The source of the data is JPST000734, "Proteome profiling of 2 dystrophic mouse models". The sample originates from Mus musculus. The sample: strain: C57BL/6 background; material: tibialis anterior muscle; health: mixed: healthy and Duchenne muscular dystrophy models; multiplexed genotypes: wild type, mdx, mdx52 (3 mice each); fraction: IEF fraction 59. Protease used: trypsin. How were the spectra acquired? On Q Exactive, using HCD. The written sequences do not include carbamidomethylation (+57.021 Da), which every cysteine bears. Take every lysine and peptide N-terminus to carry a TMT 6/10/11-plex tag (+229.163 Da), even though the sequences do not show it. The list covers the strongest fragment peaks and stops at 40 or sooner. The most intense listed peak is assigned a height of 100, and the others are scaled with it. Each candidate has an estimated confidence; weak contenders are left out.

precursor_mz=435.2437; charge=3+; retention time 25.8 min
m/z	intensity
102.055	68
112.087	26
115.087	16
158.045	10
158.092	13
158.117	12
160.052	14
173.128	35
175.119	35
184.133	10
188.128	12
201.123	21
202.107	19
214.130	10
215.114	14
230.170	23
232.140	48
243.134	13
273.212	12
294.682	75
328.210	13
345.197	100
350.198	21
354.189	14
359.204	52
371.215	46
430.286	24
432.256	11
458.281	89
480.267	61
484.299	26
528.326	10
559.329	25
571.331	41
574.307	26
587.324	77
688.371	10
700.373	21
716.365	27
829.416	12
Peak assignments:
| m/z | ion |
|---|---|
| 175.119 | y1 |
| 232.140 | y2 |
| 294.682 | y5^2 |
| 359.204 | y6^2 |
| 480.267 | y8^2 |
| 345.197 | b1 |
| 458.281 | b2 |
| 587.324 | b3 |
| 716.365 | b4 |
| 158.092 | y1-NH3 |
| 214.130 | y2-H2O |
| 215.114 | y2-NH3 |
| 371.215 | y3-NH3 |
| 484.299 | y4-NH3 |
| 571.331 | y5-NH3 |
| 700.373 | y6-NH3 |
| 350.198 | y6-H2O^2 |
| 829.416 | y7-NH3 |
| 430.286 | a2 |
| 559.329 | a3 |
| 688.371 | a4 |
| 173.128 | int. SI-CO |
| 201.123 | int. SI |
| 243.134 | int. LE |
| 102.055 | imm(E) |
| 112.087 | imm(R-NH3) |
| 230.170 | cleaved tag |
ID: DLEESIRGR (firm, 99%)
Share of listed intensity explained: 85%; Bonds covered: 6 of 8; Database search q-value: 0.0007; Measured neutral mass: 1302.709 Da; Order not shown by the fragments: S5-R7